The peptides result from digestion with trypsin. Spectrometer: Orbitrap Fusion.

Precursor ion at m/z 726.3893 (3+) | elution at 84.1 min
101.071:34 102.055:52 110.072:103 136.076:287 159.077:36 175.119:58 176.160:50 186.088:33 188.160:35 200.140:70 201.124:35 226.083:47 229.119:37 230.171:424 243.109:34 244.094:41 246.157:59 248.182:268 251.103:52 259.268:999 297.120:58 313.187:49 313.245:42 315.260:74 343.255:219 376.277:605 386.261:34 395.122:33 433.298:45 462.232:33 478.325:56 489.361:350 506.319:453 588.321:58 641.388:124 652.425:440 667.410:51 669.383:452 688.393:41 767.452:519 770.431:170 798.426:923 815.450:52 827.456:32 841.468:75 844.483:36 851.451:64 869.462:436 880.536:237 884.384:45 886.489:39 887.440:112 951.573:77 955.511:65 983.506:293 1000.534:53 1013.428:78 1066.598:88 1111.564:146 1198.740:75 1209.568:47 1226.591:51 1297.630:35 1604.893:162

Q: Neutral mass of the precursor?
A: A neutral mass of 2176.146 Da follows from (m/z − 1.00728) × 3.

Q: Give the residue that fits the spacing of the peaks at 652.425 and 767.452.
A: It works out to 115.027, which fits aspartate (D) (residue mass 115.027).

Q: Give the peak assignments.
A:
798.426  b(4)
376.277  y(1)
767.452  y(4)
506.319  b(2)
669.383  b(3)
652.425  y(3)
869.462  b(5)
230.171  intact tag
489.361  y(2)
983.506  b(6)
136.076  immonium Y
880.536  y(5)
343.255  b(1)
770.431  a(4)
1111.564  b(7)
641.388  a(3)
1066.598  y(7)
951.573  y(6)
841.468  a(5)
315.260  a(1)
955.511  a(6)
851.451  b(5)-H2O
478.325  a(2)
102.055  immonium E
1226.591  b(8)
1209.568  b(8)-NH3
244.094  internal QN[Deamidated]
229.119  internal ID
1297.630  b(9)
201.124  internal ID-CO
243.109  internal NQ
101.071  immonium Q
186.088  internal AN

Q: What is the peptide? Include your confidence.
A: [TMT6plex]-LYYEANQN[Deamidated]AIDYIK[TMT6plex]
Confidence: confident, 99%

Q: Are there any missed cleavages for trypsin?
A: It has none.

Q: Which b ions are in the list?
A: b1, b2, b3, b4, b5, b6, b7, b8 and b9.

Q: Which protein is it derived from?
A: Putative Rieske 2Fe-2S iron-sulfur protein YhfW (yhfW, O07622), residues 100 to 113.